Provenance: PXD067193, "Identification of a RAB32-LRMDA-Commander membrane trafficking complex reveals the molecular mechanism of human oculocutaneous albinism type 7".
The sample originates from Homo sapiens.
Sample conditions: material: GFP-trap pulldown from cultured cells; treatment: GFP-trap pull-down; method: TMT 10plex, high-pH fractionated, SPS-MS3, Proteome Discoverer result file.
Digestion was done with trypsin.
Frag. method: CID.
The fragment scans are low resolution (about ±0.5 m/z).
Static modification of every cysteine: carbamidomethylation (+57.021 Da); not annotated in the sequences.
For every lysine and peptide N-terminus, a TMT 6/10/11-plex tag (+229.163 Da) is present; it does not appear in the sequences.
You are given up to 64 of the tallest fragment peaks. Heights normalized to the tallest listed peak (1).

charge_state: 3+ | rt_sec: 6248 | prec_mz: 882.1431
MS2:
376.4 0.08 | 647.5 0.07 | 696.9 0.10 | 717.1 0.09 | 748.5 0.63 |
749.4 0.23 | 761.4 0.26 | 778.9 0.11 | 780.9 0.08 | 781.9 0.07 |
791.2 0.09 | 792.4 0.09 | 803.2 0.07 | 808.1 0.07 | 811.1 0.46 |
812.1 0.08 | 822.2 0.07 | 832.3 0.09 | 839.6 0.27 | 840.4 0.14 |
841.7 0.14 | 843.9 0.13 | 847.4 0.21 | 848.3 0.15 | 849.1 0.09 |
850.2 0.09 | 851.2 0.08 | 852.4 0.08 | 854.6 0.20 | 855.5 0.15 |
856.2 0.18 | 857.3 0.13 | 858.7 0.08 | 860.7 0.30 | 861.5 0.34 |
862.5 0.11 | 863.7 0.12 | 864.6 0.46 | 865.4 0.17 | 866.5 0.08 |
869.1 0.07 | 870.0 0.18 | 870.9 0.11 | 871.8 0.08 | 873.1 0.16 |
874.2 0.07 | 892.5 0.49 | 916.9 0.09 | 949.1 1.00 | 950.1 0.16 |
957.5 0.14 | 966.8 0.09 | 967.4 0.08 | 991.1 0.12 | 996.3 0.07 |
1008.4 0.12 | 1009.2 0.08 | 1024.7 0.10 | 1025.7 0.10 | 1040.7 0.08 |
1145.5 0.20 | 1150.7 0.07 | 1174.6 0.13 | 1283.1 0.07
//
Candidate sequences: {"DKM(ox)AEDEVEVYIPQFK": "99%"}
Precursor error: +0.0 ppm
Matched intensity: 38%
Bonds covered: 8 of 15
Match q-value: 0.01
Protein: Plasminogen activator inhibitor 2 (SERPINB2, P05120)
Protein positions: 298-313
Protein's organism: Homo sapiens
Measured neutral mass: 2643.407 Da
What each peak is: 376.4 y1 | 647.5 b7^2 | 696.9 b8^2 | 748.5 y4 | 749.4 y4 isotope | 761.4 b9^2 | 811.1 b10^2 | 861.5 y5 | 862.5 y5 isotope | 892.5 b11^2 | 949.1 b12^2 | 1024.7 y6 | 1150.7 y15^2